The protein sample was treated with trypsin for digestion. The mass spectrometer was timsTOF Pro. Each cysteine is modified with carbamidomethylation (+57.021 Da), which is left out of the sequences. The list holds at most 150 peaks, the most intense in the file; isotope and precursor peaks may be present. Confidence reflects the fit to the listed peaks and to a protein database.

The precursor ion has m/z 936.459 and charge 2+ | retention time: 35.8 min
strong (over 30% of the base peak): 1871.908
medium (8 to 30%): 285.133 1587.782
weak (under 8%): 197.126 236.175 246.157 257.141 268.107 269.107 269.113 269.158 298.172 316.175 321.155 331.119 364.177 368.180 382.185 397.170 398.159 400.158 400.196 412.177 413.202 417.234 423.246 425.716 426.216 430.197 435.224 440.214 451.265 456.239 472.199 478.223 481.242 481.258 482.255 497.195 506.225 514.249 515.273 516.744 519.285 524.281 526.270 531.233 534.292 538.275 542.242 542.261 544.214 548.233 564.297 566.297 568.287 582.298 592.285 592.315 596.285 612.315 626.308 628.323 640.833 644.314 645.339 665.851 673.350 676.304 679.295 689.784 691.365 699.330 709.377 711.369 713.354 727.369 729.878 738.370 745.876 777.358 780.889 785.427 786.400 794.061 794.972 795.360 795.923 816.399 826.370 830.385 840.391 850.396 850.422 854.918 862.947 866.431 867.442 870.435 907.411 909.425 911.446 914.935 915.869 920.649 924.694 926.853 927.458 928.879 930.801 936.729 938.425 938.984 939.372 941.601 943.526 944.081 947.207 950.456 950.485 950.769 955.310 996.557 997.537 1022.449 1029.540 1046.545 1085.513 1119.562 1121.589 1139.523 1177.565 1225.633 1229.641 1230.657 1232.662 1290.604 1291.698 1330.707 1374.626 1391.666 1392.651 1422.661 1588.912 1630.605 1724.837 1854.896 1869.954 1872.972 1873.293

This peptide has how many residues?
The peptide has 15 residues.

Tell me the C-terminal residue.
Residue: arginine (R).

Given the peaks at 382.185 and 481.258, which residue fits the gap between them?
Gap 99.073: valine (V), residue mass 99.068.

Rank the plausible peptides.
FHPVTDEPVHFDLYR (99%)

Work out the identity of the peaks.
| m/z | ion |
|---|---|
| 257.141 | a2 |
| 285.133 | b2 |
| 321.155 | y2-NH3 |
| 364.177 | b3-H2O |
| 382.185 | b3 |
| 400.158 | internal-HFD |
| 413.202 | internal-PVTD |
| 451.265 | y3 |
| 481.258 | b4 |
| 542.242 | internal-PVTDE |
| 564.297 | b5-H2O |
| 566.297 | y4 |
| 582.298 | b5 |
| 596.285 | internal-PVHFD |
| 713.354 | y5 |
| 745.876 | y12^2+ |
| 826.370 | b7 |
| 840.391 | b14-H2O^2+ |
| 850.422 | y6 |
| 927.458 | p-H2O^2+ |
| 1046.545 | y8 |
| 1290.604 | y10 |
| 1374.626 | y11-NH3 |
| 1391.666 | y11 |
| 1587.782 | y13 |
| 1724.837 | y14 |
| 1871.908 | p |